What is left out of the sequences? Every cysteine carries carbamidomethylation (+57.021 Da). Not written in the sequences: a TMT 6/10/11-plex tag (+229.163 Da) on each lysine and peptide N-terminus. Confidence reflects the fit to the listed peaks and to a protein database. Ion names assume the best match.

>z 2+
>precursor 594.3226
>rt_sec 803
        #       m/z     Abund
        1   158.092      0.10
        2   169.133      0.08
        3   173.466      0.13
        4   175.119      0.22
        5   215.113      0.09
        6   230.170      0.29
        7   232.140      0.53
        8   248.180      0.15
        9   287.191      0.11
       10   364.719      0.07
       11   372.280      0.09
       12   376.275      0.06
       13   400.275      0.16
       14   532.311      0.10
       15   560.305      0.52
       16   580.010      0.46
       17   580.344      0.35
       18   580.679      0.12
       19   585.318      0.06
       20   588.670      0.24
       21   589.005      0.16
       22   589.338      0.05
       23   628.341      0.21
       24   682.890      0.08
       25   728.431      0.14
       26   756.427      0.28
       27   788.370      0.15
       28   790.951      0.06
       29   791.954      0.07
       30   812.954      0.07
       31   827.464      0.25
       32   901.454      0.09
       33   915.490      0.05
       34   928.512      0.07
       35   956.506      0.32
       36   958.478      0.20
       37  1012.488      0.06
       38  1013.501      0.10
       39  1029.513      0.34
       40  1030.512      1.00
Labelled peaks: 175.119 = y1 +R | 232.140 = y2 +G | 628.341 = y6 | 788.370 = y7 +C | 901.454 = y8 +L | 287.191 = b1 +G | 400.275 = b2 +L | 560.305 = b3 +C | 756.427 = b5 +PV | 827.464 = b6 +A | 956.506 = b7 +E | 158.092 = y1-NH3 | 215.113 = y2-NH3 | 372.280 = a2 | 532.311 = a3 | 728.431 = a5 | 928.512 = a7 | 585.318 = precursor-H2O^2 | 230.170 = cleaved tag
What it could be: {"GLCPVAEGR": "99%"}
Formula: C47[13C]4H87N14[15N]O15S; Theoretical neutral mass: 1186.6331 Da; Error: -2.1 ppm; Explained intensity: 49%; Bond coverage: 7 of 8; Taxon: Chaetomium thermophilum; Neutral mass: 1186.631 Da

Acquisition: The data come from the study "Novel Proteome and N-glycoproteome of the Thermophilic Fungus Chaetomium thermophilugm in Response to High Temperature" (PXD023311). Organism: Thermochaetoides thermophila. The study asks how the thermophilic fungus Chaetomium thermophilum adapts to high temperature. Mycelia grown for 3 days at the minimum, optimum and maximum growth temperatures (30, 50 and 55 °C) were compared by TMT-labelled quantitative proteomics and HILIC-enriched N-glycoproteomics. Sample conditions: strain: CGMCC 3.17990; material: mycelium; medium: CCM medium; time: 3 days growth; temperature: 30, 50 and 55 °C mixed in one TMT set; fraction: 2. Digestion was done with trypsin. Spectra were acquired by HCD fragmentation; the instrument was Q Exactive Plus.